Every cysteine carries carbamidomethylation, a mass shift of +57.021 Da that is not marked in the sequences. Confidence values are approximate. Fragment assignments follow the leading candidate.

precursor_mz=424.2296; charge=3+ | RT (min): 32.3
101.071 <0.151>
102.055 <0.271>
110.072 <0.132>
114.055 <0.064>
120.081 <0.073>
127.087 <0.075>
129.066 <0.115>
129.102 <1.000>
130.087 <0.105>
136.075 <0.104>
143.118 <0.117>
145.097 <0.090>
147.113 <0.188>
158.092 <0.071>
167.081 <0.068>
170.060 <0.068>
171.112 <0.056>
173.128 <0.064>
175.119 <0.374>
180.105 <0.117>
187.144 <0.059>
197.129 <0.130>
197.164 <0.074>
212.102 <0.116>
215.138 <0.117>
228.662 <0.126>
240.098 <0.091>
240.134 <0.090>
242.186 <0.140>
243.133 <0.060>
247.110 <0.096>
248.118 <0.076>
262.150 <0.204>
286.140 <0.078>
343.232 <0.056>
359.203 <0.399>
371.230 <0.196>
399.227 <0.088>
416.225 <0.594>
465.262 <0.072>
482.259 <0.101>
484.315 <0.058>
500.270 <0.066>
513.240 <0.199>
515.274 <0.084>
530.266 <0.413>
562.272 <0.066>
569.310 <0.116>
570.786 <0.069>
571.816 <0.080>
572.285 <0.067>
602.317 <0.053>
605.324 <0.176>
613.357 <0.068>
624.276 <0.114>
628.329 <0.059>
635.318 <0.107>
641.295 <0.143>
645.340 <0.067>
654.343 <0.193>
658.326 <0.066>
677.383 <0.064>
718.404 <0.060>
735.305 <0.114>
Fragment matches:
- y(1), 175.119
- y(2), 262.150
- y(3), 359.203
- y(3)(2+), 180.105
- y(4), 416.225
- y(5), 530.266
- y(6), 658.326
- b(2), 242.186
- b(3), 371.230
- b(4), 484.315
- b(5), 613.357
- y(1)-NH3, 158.092
- y(5)-NH3, 513.240
- y(6)-NH3, 641.295
- y(10)-NH3(2+), 570.786
- a(3), 343.232
- internal KEIE, 500.270
- immonium Q, 101.071
- immonium E, 102.055
What it could be:
* LKEIEQNGPSR 0.98
PTMs: none; Molecular formula: C53H91N17O19; Precursor mass error: -0.6 ppm; Matched intensity: 42%; Backbone bonds with an ion: 9 of 10; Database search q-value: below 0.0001; Protein's organism: Mus musculus; Measured neutral mass: 1269.667 Da

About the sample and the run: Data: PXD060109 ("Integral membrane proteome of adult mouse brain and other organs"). The sample was obtained from Mus musculus. The sample: genotype: wild type; material: lung; extract: integral membrane fraction (carbonate-extracted); time: adult. The peptides come from proteins digested with trypsin.